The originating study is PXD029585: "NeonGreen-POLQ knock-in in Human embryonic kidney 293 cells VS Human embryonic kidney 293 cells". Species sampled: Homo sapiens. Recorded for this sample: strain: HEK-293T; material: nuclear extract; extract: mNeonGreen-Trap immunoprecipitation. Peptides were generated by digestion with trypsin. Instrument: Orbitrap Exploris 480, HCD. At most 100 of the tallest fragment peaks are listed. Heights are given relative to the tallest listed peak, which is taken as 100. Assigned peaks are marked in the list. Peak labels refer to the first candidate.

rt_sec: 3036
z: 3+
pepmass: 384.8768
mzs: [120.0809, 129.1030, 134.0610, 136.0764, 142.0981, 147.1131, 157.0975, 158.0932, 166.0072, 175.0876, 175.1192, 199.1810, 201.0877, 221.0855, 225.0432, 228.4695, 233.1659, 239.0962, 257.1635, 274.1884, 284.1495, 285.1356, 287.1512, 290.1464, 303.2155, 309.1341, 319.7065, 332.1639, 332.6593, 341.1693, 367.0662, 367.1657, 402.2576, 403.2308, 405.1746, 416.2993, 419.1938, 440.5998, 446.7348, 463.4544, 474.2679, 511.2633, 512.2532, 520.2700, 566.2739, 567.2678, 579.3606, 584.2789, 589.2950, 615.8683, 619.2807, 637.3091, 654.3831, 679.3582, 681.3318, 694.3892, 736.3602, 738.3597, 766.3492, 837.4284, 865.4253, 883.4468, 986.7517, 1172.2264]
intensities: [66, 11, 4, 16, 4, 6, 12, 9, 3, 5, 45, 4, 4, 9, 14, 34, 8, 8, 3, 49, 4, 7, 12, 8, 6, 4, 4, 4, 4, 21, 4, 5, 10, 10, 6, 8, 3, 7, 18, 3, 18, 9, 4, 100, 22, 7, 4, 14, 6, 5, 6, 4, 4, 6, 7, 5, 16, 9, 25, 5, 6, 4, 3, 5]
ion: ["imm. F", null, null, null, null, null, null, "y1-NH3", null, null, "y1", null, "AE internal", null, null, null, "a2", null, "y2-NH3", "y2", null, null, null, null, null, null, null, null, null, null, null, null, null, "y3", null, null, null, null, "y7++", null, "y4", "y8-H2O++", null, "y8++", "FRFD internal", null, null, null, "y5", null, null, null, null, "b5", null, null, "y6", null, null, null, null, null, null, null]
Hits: {"LFRFDAEVR": "99%"}
Modifications: none
Chemical formula: C53H81N15O14
Calculated mass: 1151.6087 Da
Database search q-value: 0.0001
Measured neutral mass: 1151.609 Da
Stretches of unproven order: none